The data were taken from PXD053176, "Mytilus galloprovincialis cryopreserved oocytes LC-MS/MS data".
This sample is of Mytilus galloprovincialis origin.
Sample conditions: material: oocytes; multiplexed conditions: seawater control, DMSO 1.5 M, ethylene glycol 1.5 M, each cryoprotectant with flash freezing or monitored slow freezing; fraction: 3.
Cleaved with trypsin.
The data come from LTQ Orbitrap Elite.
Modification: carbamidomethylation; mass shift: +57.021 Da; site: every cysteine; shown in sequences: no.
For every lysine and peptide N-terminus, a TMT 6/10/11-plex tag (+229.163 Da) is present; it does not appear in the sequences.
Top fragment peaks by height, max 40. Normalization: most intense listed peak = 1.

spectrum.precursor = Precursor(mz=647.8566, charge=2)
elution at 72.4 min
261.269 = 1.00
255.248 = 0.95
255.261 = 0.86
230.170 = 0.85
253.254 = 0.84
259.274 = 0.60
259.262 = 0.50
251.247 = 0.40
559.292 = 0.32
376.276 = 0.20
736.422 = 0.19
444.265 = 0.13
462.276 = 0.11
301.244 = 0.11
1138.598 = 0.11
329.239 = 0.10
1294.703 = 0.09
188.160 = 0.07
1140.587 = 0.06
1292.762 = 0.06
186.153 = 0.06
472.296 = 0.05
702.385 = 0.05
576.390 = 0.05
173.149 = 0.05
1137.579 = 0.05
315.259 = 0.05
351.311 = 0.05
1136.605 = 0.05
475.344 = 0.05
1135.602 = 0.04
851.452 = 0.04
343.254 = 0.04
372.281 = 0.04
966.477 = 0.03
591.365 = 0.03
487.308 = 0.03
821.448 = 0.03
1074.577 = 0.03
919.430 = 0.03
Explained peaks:
y1: 376.276
y2: 475.344
y3: 576.390
y4: 736.422
y5: 851.452
y6: 966.477
b1: 329.239
b2: 444.265
b3: 559.292
b6: 919.430
a1: 301.244
p: 1294.703
cleaved tag: 230.170
Suggested sequence: VDN(deam)CTVK - 90%
Chemical formula: C49[13C]8H97N11[15N]2O18S
Monoisotopic mass: 1293.7004 Da
Matched intensity: 26%
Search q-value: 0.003
Order taken from the database: none